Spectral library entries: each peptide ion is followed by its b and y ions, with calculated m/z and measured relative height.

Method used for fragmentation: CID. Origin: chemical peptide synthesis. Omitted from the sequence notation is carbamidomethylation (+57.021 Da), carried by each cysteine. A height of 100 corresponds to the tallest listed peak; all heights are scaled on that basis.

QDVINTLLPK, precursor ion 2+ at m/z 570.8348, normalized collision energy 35
244.093	100	b2+
244.166	100	y2+
286.194	1	y5++
343.161	25	b3+
343.216	25	y6++
357.250	40	y3+
399.758	8	y7++
449.292	4	y8++
456.245	9	b4+
470.334	11	y4+
571.381	1	y5+
671.336	2	b6+
685.424	90	y6+
784.420	7	b7+
798.508	62	y7+
897.504	47	b8+
897.577	47	y8+
994.557	1	b9+
1012.604	3	y9+

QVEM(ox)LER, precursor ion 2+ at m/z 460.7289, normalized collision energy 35
175.119	81	y1+
228.134	20	b2+
304.162	88	y2+
347.165	78	y5++
357.177	3	b3+
417.246	100	y3+
504.212	1	b4+
564.281	72	y4+
617.296	9	b5+
693.324	89	y5+
746.339	13	b6+
792.392	3	y6+

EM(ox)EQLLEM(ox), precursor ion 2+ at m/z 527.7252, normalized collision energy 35
166.053	15	y1+
277.085	37	b2+
295.096	54	y2+
406.128	2	b3+
408.180	42	y3+
521.264	9	y4+
534.186	1	b4+
647.271	34	b5+
649.323	3	y5+
760.355	100	b6+
778.365	1	y6+
889.397	51	b7+
925.401	1	y7+

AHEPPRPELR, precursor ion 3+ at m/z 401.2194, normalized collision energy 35
144.605	1	y2++
175.119	2	y1+
209.103	22	b2+
209.126	22	y3++
218.103	1	b4++
257.653	1	y4++
288.203	7	y2+
335.703	1	y5++
338.146	15	b3+
344.680	2	b6++
384.230	4	y6++
393.206	5	b7++
417.246	1	y3+
432.756	100	y7++
435.199	1	b4+
457.728	3	b8++
497.277	42	y8++
514.270	4	b9++
514.298	4	y4+
532.251	1	b5+
565.807	4	y9++
670.399	1	y5+
688.353	1	b6+
767.452	1	y6+
785.405	1	b7+
864.505	1	y7+
914.448	1	b8+